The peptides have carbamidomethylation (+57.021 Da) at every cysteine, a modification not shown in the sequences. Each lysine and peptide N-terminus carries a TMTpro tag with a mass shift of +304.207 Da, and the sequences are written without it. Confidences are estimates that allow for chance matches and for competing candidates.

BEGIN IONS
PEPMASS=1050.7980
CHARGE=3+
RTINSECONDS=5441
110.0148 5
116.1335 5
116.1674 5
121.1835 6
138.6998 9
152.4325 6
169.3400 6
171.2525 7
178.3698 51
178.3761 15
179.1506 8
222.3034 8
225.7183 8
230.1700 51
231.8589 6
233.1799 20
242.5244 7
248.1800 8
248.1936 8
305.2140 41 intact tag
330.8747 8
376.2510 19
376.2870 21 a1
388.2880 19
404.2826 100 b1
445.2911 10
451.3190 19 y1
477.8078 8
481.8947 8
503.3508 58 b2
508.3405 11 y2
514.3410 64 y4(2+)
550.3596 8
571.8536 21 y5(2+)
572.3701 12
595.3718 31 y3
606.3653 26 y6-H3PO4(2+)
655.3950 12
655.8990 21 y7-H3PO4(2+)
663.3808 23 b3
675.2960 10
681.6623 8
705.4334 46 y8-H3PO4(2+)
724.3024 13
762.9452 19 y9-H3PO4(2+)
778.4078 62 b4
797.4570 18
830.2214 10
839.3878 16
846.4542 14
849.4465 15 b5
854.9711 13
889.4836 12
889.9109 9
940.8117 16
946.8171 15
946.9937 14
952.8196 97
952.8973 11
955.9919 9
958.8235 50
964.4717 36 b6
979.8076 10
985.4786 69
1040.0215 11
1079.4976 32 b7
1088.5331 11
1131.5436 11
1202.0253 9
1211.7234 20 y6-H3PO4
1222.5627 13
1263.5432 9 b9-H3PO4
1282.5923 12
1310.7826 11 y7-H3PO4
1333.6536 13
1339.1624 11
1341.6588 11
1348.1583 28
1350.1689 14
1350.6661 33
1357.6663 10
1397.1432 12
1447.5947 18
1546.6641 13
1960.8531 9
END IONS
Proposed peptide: VVCDADDS[+79.9663]DS[+79.9663]DVVS[+79.9663]DKSGK
How sure: 95%
Modifications: phosphorylation on S8, phosphorylation on S10 and phosphorylation on S14
Molecular formula: C102[13C]21H206N25[15N]6O55P3S
Calculated mass: 3149.3736 Da
Error: -0.4 ppm
Matched intensity: 41%
Backbone bonds with an ion: 12 of 18
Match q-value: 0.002
Protein: Protein IWS1 homolog (Iws1, Q8C1D8)
Protein positions: 359-377
Observed mass: 3149.372 Da

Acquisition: The analysed material came from Mus musculus. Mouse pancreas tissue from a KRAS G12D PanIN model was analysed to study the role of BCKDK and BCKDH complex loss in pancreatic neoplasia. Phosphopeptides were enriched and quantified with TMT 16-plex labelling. Conditions of this sample: material: pancreas tissue; extract: phosphopeptide enrichment (Fe-NTA). The protease used was trypsin. Fragmentation by HCD; spectra measured on Orbitrap Fusion Lumos.